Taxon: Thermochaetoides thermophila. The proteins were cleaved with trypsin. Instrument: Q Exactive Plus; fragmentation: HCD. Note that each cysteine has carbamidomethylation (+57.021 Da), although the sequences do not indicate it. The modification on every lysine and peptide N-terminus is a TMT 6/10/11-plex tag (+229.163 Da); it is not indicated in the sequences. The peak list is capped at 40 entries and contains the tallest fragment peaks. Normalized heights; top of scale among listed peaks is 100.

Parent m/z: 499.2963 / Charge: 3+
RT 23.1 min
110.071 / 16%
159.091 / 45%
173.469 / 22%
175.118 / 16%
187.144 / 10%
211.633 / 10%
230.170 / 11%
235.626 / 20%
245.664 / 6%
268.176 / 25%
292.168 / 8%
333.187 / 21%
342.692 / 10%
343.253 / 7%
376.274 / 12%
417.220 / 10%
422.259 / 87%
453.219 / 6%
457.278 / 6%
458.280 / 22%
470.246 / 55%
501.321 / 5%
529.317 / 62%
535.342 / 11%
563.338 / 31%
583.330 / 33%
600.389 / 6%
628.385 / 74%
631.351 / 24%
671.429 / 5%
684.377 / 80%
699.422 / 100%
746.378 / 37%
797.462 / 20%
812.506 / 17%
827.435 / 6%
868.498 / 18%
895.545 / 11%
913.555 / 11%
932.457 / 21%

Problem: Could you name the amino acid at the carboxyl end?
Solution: Arginine (R)

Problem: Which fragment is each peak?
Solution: {"immonium H": 110.07, "y1": 175.12, "tag ion": 230.17, "y4++": 235.63, "y5++": 292.17, "y3": 333.19, "y6++": 342.69, "b1": 343.25, "y4-NH3": 453.22, "b2": 458.28, "y4": 470.25, "a3": 501.32, "b3": 529.32, "y5": 583.33, "a4": 600.39, "b4": 628.39, "a5": 671.43, "y6": 684.38, "b5": 699.42, "y7": 797.46, "b6": 812.51, "y8": 868.50, "b7-H2O": 895.55, "b7": 913.56}

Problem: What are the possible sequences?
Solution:
#1 LDAVAITLHSAR | almost certain

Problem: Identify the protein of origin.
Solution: Inositol hexakisphosphate and diphosphoinositol-pentakisphosphate kinase (CTHT_0038070, G0S899, Chaetomium thermophilum), residues 144 to 155.